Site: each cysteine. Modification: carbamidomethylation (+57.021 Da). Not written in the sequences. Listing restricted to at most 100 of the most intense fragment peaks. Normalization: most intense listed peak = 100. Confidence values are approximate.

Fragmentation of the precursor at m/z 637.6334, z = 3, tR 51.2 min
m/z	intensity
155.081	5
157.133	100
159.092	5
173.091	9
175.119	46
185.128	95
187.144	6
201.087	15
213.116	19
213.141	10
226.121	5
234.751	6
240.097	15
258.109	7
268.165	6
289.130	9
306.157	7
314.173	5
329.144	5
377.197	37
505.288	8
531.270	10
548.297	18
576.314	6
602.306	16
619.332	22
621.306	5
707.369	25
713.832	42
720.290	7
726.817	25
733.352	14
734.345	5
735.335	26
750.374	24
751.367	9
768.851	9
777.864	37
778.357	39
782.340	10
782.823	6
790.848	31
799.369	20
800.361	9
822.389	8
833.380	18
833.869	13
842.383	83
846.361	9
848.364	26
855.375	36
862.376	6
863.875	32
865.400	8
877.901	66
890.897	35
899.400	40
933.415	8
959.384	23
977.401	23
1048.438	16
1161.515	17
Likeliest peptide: LAEQGERFDDMAK[+43.0058]AMR
Match confidence: very likely, 90%
PTMs: carbamylation on K13; Molecular formula: C78H127N25O27S2; Intensity explained: 58%; Bond coverage: 11 of 15; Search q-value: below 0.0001; Protein match: 14-3-3 domain-containing protein (DPMN_189858, A0A9D4IB75); Protein positions: 13-28; Species: Dreissena polymorpha; Measured neutral mass: 1909.878 Da; Order not fixed by the main ion series: G5-D9
Fragment annotation:
157.133,a2
185.128,b2
175.119,y1
899.400,y15++
377.197,y3
855.375,y14-NH3++
890.897,y15-NH3++
863.875,y14++
790.848,y13-NH3++
735.335,y12++
848.364,y7-NH3
726.817,y12-NH3++
750.374,y6
619.332,y5
799.369,y13++
548.297,y4
1161.515,b10
602.306,y5-NH3
240.097,internal-EQ-H2O
201.087,internal-AE
733.352,y6-NH3
531.270,y4-NH3
173.091,internal-AE-CO
289.130,y2-NH3
865.400,y7
306.157,y2
258.109,internal-EQ
314.173,b3
329.144,internal-AEQ

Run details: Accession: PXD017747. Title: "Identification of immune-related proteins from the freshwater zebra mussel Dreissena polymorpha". Sample species: Dreissena polymorpha. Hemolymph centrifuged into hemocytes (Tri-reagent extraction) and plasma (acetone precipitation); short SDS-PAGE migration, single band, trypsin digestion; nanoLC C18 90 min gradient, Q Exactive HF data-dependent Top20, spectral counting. Peptides were generated by digestion with trypsin. Mass spectrometer used: Q Exactive HF.